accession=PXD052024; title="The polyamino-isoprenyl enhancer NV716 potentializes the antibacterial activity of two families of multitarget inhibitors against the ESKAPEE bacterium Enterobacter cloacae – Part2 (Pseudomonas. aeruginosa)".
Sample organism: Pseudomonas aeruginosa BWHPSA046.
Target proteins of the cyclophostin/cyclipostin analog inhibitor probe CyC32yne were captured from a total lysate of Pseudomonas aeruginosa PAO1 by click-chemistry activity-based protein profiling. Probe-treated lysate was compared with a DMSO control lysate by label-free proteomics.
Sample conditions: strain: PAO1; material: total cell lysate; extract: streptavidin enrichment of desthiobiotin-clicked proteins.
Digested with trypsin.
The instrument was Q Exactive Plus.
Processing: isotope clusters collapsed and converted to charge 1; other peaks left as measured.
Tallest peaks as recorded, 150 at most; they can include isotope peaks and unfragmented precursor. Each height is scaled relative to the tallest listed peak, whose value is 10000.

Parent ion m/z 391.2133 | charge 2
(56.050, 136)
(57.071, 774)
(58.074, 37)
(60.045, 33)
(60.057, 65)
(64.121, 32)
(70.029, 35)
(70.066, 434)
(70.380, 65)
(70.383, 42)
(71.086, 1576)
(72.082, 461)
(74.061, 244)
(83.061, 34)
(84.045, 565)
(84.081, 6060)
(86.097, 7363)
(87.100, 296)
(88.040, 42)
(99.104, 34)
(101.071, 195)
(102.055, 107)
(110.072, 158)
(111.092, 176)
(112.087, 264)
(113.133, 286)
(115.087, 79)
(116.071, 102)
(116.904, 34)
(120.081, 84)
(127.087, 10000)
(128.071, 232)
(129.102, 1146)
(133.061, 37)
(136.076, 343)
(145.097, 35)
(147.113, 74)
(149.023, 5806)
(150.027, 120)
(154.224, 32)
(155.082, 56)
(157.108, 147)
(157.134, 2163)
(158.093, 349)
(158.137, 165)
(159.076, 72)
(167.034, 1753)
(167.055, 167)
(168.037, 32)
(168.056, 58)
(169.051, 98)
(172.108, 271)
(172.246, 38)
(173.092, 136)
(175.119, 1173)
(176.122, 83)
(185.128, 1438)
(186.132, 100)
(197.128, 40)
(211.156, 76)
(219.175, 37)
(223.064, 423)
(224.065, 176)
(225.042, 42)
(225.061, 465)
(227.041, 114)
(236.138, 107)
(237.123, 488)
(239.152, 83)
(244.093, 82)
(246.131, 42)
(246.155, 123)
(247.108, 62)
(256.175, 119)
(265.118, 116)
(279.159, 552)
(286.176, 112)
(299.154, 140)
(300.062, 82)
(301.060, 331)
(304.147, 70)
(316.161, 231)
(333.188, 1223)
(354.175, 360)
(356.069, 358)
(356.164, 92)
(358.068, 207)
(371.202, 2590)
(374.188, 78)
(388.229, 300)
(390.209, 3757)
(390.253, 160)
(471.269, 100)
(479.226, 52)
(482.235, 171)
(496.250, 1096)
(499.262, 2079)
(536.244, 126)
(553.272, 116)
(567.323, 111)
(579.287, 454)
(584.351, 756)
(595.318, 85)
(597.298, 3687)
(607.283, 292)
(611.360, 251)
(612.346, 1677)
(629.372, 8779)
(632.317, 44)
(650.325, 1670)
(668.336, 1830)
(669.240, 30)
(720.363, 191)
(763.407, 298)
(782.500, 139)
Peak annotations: 175.119 [y1 +R]; 246.155 [y2 +A]; 333.188 [y3 +S]; 496.250 [y4 +Y]; 597.298 [y5 +T]; 299.154 [y5(2+)]; 668.336 [y6 +A]; 185.128 [b2 +LA]; 286.176 [b3 +T]; 157.108 [y1-H2O]; 158.093 [y1-NH3]; 316.161 [y3-NH3]; 479.226 [y4-NH3]; 579.287 [y5-H2O]; 650.325 [y6-H2O]; 157.134 [a2]; 60.045 [imm S]; 74.061 [imm T]; 86.097 [imm L/I]; 112.087 [imm R-NH3]; 136.076 [imm Y]; 87.100 [imm L/I iso1]; 158.137 [a2 iso1]; 176.122 [y1 iso1]; 186.132 [b2 iso1]
First choice: LATYSAR [secure]
Modifications: none
Molecular formula: C34H56N10O11
Precursor mass error: -1.2 ppm
Matched intensity: 30%
Precursor neutral mass: 780.412 Da
Stretches of unproven order: none